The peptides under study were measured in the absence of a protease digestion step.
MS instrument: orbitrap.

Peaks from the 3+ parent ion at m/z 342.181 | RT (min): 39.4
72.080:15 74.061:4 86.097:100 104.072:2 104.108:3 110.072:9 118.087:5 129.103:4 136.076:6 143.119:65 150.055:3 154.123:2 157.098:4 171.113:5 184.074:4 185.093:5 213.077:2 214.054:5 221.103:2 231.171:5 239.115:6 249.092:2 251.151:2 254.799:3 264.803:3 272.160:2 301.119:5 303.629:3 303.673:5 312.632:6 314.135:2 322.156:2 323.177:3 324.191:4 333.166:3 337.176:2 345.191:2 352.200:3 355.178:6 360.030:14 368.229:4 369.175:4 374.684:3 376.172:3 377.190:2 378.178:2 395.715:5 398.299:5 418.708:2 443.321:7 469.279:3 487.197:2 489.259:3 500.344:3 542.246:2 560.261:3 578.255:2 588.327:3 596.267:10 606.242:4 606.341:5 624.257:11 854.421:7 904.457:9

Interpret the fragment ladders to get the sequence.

The precursor at m/z 342.181, charge 3+, has a neutral mass of 1023.521 Da.

Reading from the C-terminal end, the y series starts at water plus a proton (19.018):
y1 118.087: +99.069 = V
y2 231.171: +113.084 = L/I
y3 368.229: +137.058 = H
y4 469.279: +101.050 = T
y5 606.341: +137.062 = H
y7 854.421: +248.080 = maybe M(+15.99) + T; order not shown
MH+ minus the last y ion: 170.11 = maybe A + V, or G + L/I; order not shown

Reading the b ions from the N-terminus, with a proton (1.007) as the start:
b2 171.113: +170.106 = maybe A + V, or G + L/I; order not shown
b3 272.160: +101.047 = T

The complement of y 606.341 lies 147.03 from b 272.160: M(+15.99)

Sequence with mass gaps: [170.106]TM[+15.9949]HTHLV. L = Leu or Ile.

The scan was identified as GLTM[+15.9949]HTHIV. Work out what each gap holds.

- GL: calculated 170.106, observed 170.106
The whole peptide comes to 1023.517 Da, against 1023.521 measured.

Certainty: confident, 99%
Explained peaks:
118.087: y1
231.171: y2
368.229: y3
469.279: y4
606.341: y5
303.673: y5++
377.190: y6++
854.421: y7
171.113: b2
272.160: b3
588.327: y5-H2O
345.191: y6-CH4SO++
418.708: y7-H2O++
143.119: a2
221.103: internal HT-H2O
239.115: internal HT
249.092: internal TM[+15.9949]
251.151: internal HI
352.200: internal THI
376.172: internal HTH
487.197: internal TM[+15.9949]HT
489.259: internal HTHI
72.080: V immonium
74.061: T immonium
86.097: L/I immonium
110.072: H immonium